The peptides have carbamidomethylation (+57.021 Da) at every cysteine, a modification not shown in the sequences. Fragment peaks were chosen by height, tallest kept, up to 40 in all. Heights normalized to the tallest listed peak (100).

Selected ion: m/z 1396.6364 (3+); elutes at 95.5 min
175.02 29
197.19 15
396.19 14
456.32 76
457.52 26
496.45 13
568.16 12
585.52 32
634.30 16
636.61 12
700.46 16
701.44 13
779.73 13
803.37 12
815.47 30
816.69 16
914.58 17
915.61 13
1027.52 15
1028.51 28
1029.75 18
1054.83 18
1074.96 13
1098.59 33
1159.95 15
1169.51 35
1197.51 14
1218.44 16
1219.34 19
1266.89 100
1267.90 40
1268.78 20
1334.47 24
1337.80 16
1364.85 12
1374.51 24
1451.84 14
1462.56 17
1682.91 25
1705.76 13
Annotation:
* 175.02 = y1 +R
* 456.32 = y4 +PLA
* 585.52 = y5 +E
* 700.46 = y6 +D
* 815.47 = y7 +D
* 914.58 = y8 +V
* 1027.52 = y9 +L
* 1098.59 = y10 +A
* 1169.51 = y11 +A
* 1266.89 = y12 +P
* 1337.80 = y13 +A
* 1451.84 = y14 +N
* 1682.91 = y16 +CA
* 1218.44 = b11
* 1374.51 = b13 +GV
* 1054.83 = y20-18^2
* 457.52 = y4 13C
* 1267.90 = y12 13C
Top hit: MGCDWHGTSADGVTVEPVYCLGLCANAPAALVDDEPLAR, probability 0.90
Modified residues: only the fixed ones; Elemental formula: C178H275N49O60S4; Calculated mass: 4186.8857 Da; Bond coverage: 15 of 38; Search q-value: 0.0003; Protein's organism: Methylorubrum extorquens; Order not fixed by the main ion series: M1-D11, G12-V13, T14-L23, C24-A25, P36-A38

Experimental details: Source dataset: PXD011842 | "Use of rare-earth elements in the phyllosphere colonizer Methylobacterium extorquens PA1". Material from Methylorubrum extorquens PA1 was analysed. The sample: strain: PA1; material: bacterial cells. The protease here was trypsin. Instrument: Orbitrap Fusion; fragmentation: HCD. Fragment tolerance: 0.5 m/z.